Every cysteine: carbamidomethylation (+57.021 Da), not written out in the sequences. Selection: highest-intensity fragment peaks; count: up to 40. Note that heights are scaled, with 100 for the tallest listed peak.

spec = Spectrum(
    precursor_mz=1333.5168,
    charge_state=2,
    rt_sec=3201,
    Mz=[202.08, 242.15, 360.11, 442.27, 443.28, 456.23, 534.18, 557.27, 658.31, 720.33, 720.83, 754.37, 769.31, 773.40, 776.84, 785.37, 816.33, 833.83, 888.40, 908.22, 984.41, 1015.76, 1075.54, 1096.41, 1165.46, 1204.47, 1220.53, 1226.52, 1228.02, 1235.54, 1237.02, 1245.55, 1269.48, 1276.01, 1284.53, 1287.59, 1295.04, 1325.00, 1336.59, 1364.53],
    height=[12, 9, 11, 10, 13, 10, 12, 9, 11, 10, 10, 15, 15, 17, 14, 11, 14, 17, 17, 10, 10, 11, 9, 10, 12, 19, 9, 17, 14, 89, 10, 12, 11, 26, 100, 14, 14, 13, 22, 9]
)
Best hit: [-17.0265]-QFSIQAEDEREST[+79.9663]DDES[+79.9663]NPLGR
Chance of being right: 0.45
Other possibilities: [-17.0265]-QFSIQAEDERES[+79.9663]TDDES[+79.9663]NPLGR, 0.35; something unlisted, 0.20
The site of the modification is ambiguous.
From protein: E3 ubiquitin-protein ligase TRIP12 (TRIP12, Q14669); Residues: 1365-1386; Measured neutral mass: 2665.019 Da
Assigned peaks (top candidate): 442.27 [y4] | 658.31 [b6] | 754.37 [y7-H3PO4] | 769.31 [y13-H3PO4++] | 833.83 [y14-H3PO4++] | 1165.46 [y10-H3PO4] | 1204.47 [y20++] | 1269.48 [y21-NH3++] | 1284.53 [precursor-H3PO4++] | 1325.00 [precursor-NH3++]

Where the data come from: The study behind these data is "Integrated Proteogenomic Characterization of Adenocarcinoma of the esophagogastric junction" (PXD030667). This one is from Homo sapiens. The sample was digested using trypsin. MS/MS acquired on autoflex.